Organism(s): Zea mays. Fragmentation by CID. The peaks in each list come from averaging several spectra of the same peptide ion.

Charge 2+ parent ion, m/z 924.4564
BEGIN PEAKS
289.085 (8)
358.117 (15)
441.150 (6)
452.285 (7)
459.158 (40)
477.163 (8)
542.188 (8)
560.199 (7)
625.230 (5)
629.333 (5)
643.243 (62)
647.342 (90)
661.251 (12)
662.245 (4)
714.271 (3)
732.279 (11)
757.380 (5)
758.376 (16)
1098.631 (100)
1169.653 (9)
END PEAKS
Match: (ac)-MDSTTTAPLLQPSAASSK, probable, 90%
Mods: acetylation on the N-terminus
Formula: C77H130N20O30S
Theoretical neutral mass: 1846.8982 Da
Peak assignments: 1098.631 is y11; 647.342 is y7; 459.158 is b4-H2O; 758.376 is y8-NH3; 358.117 is b3-H2O; 661.251 is b6-H2O; 732.279 is b7-H2O; 1169.653 is y12; 289.085 is b2; 477.163 is b4; 560.199 is b5-H2O; 452.285 is int. PLLQ; 629.333 is y7-H2O; 757.380 is y8-H2O; 662.245 is b6-H2O 13C